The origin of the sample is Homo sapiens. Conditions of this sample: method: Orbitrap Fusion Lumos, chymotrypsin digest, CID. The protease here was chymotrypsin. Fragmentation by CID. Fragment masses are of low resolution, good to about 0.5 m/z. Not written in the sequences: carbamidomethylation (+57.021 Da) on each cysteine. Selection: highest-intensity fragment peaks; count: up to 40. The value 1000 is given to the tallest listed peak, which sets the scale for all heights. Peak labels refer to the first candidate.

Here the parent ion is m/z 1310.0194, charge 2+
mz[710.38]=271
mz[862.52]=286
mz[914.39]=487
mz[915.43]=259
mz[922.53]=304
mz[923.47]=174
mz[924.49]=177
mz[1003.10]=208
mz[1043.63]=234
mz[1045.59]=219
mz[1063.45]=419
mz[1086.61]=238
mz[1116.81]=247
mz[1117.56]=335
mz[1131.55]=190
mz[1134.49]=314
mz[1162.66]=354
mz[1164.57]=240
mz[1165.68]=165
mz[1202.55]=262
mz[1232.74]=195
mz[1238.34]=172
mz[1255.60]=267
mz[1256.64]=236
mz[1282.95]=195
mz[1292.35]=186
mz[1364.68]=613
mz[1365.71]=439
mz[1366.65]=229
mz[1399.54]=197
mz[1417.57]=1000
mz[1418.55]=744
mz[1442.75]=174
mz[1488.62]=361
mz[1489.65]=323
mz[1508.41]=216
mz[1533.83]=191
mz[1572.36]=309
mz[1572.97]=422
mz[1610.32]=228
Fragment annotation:
1063.45 y8
1134.49 y9 +A
1417.57 y12 +PGE
1488.62 y13 +A
1003.10 y17 2+
1131.55 b10
1202.55 b11 +A
1232.74 b22 2+
1399.54 y12-H2O
1418.55 y12 isotope
1489.65 y13 isotope
First choice: AAEDIDECQVAPGEAPTCDHHCH (0.90)
Chemical formula: C104H155N33O41S3
Share of listed intensity explained: 35%
Backbone bonds with an ion: 6 of 22
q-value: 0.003
Taxon: Homo sapiens
Measured neutral mass: 2618.024 Da
Peptide ends: one end was not made by the enzyme
Residues the ladder does not order: A1-D6, E7-V10, P12-E14, P16-C22